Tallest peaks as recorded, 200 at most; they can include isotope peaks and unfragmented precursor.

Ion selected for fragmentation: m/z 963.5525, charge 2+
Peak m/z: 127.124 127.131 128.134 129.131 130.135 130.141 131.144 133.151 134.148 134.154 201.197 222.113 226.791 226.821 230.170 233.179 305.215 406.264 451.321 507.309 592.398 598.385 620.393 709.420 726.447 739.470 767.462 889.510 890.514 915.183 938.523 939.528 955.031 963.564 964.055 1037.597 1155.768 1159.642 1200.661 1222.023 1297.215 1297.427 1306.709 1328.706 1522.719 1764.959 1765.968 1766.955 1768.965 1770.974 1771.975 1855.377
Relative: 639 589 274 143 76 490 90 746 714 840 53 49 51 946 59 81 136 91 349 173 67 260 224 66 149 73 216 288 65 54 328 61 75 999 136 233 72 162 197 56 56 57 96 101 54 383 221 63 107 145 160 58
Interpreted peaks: 451.32 = y1 +K[+304.2071]; 598.39 = y2 +F; 726.45 = y3 +Q; 889.51 = y4 +Y; 1159.64 = y7 +GNV; 1306.71 = y8 +F; 406.26 = b1 +[+304.2071]-T; 507.31 = b2 +T; 620.39 = b3 +L; 767.46 = b4 +F; 938.52 = b6 +GN; 1037.60 = b7 +V; 1200.66 = b8 +Y; 1328.71 = b9 +Q; 709.42 = y3-NH3; 592.40 = a3; 739.47 = a4; 955.03 = parent-NH3++; 305.22 = tag ion; 127.12 = reporter ion; 127.13 = reporter ion; 128.13 = reporter ion; 129.13 = reporter ion; 130.14 = reporter ion; 130.14 = reporter ion; 131.14 = reporter ion; 133.15 = reporter ion; 134.15 = reporter ion; 134.15 = reporter ion; 890.51 = y4 iso1; 939.53 = b6 iso1
Candidate peptides:
1) [+304.2071]-TTLFGNVYQFK[+304.2071], probability 0.99
PTMs: a TMTpro tag on the N-terminus and a TMTpro tag on K11
Monoisotopic mass: 1925.0908 Da
Cleavages seen: 9 of 10
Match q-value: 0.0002

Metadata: Proteolytic enzyme: trypsin. The instrument in this experiment was Orbitrap Fusion Lumos.